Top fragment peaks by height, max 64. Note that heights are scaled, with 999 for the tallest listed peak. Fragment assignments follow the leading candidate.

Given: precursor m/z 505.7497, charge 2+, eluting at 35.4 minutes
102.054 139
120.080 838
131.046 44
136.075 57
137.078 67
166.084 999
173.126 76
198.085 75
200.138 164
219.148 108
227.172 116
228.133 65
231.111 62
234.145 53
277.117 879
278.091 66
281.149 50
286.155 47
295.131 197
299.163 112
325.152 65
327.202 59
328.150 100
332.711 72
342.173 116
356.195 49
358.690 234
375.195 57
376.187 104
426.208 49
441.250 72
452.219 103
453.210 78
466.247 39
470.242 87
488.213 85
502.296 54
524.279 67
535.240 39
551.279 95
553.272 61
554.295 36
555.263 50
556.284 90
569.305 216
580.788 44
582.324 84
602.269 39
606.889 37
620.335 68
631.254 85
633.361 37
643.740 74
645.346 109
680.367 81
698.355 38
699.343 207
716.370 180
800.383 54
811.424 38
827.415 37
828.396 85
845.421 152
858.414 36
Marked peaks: {"y1": 166.084, "y2-H2O": 277.117, "imm F": 120.080, "b5": 569.305, "b6-NH3": 699.343, "y2": 295.131, "b6": 716.370, "int(VQ-CO)": 200.138, "b7": 845.421, "imm E": 102.054, "b3": 342.173, "int(VFE)": 376.187, "b4-H2O": 452.219, "b4": 470.242, "b7-NH3": 828.396, "b4-NH3": 453.210, "b3-NH3": 325.152, "int(VQ)": 228.133, "int(VQV)": 327.202, "b6-H2O": 698.355, "b7-H2O": 827.415}
Likeliest peptide: QNVQVFEF, probability 95%
Chemical formula: C47H67N11O14 | Precursor mass error: -2.0 ppm | Intensity explained: 62% | Bonds covered: 5 of 7 | Order taken from the database: Q1-V3

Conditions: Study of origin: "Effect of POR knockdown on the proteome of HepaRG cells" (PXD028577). Organism: Homo sapiens. Recorded for this sample: strain: HepaRG; material: differentiated HepaRG cells. The digestion used trypsin. These spectra were measured on 6550 iFunnel Q-TOF LC/MS.